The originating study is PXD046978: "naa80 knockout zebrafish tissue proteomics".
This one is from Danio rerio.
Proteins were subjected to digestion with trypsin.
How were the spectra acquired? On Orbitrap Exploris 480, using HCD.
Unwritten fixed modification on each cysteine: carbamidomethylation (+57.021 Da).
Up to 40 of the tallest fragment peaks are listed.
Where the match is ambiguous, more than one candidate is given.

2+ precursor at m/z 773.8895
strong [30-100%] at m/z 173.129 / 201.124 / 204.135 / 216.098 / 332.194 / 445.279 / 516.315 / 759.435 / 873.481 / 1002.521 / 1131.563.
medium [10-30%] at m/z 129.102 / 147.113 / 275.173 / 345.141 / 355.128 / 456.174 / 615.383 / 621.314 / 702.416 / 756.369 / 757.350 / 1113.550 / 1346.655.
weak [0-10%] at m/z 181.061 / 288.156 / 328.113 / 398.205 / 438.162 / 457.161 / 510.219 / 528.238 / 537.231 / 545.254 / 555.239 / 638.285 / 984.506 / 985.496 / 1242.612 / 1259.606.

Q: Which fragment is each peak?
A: 129.10 is y1-H2O+, 147.11 is y1+, 173.13 is a2+, 201.12 is b2+, 204.14 is y2+, 216.10 is int(SQ), 275.17 is y3+, 288.16 is b3+, 332.19 is y4+, 345.14 is int(SQE), 398.21 is b4-H2O+, 445.28 is y5+, 516.32 is y6+, 545.25 is b5+, 615.38 is y7+, 621.31 is y13-H2O++, 702.42 is y8+, 759.44 is y9+, 873.48 is y10+, 984.51 is y11-H2O+, 985.50 is y11-NH3+, 1002.52 is y11+, 1113.55 is y12-H2O+, 1131.56 is y12+, 1346.66 is y14+

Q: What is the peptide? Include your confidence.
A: {"SLSQEENGSVAIGAGK": "firm"}

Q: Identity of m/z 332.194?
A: The ion observed at m/z 332.194 is y4+. It represents the last 4 residues (GAGK), charge 1+.

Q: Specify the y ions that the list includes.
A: y1, y2, y3, y4, y5, y6, y7, y8, y9, y10, y11, y12 and y14.

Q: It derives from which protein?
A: pancreatic elastase II (ela2l, Q7SZ51), residues 89 to 104.

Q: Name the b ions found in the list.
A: b2, b3 and b5.